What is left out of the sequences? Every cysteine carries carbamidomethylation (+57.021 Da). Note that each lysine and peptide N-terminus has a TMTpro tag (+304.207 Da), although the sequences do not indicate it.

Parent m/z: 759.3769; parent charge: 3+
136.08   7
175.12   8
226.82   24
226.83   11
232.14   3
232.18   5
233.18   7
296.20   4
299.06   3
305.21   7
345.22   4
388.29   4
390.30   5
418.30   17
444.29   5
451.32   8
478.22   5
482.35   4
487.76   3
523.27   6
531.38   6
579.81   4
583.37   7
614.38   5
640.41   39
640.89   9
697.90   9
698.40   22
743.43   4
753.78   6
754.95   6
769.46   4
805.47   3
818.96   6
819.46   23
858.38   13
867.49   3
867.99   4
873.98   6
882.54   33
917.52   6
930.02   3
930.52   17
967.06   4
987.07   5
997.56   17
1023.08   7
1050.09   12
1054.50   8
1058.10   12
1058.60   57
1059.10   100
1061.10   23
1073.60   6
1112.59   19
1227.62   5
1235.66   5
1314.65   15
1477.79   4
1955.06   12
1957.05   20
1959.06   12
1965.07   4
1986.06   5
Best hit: MFCDPVYASSAEYK 0.90
Precursor mass error: -2.7 ppm
Explained intensity: 7%
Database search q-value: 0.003
From protein: Methyl-accepting chemotaxis protein (mcpA, Q6MJE7)
Organism: Bdellovibrio bacteriovorus
Fragment matches: y1 451.32, y2 614.38, y3 743.43, b4 858.38, b6 1054.50, Y immonium 136.08, whole tag 305.21
Another precursor seems to contribute: ILKSDDDLEPVVIGR/3 at m/z 759.78, with y1 175.12, y2 232.14, y3 345.22, y4 444.29, b2 531.38, y6 640.41, y7 769.46, y8 882.54, y9 997.56, y10 1112.59, y11 1227.62, y12 1314.65

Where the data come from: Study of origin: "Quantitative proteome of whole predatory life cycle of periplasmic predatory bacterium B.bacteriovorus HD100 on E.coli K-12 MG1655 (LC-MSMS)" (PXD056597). In terms of species, the sample is from Bdellovibrio bacteriovorus HD100. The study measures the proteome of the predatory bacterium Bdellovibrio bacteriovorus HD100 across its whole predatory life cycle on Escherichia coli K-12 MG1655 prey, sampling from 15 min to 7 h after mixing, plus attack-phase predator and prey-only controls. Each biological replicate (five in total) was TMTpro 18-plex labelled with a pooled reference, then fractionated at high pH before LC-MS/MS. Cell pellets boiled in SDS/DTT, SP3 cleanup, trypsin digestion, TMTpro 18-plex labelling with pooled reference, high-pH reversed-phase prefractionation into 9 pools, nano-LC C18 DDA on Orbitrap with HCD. Conditions of this sample: strain: HD100 and K-12 MG1655; material: cell pellet; genotype: wild type; medium: Ca/HEPES buffer. The peptides come from proteins digested with trypsin. Spectra from Orbitrap Fusion Lumos.